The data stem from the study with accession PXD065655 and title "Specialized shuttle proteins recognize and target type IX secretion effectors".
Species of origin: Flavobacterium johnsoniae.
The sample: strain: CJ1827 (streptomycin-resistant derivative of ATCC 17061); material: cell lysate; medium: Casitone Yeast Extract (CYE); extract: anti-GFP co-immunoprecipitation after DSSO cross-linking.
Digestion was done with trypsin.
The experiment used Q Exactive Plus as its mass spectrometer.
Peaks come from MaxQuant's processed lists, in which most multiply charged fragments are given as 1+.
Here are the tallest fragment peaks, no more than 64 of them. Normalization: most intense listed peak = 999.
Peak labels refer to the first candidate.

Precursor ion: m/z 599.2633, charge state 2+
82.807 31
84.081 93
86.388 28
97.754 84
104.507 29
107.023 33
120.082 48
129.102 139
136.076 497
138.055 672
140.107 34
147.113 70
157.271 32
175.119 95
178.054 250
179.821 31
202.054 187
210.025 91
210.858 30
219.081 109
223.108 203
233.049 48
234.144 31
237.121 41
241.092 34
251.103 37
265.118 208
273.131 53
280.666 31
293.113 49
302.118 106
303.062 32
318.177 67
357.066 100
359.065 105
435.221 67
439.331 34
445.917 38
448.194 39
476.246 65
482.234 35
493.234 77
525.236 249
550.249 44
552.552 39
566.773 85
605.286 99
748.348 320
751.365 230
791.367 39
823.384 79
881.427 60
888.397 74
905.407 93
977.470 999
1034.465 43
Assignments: y1 at 147.113, y3 at 318.177, y5 at 476.246, y6 at 605.286, y7 at 791.367, y8 at 905.407, y9 at 1034.465, b2 at 293.113, y1-H2O at 129.102, a2 at 265.118, immonium K-NH3 at 84.081, immonium Y at 136.076
Proposed sequence: YENWEASGNK
Probability correct: 99%
PTMs: none
Chemical formula: C52H72N14O19
Explained intensity: 22%
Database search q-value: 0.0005
Order taken from the database: A6-S7, G8-N9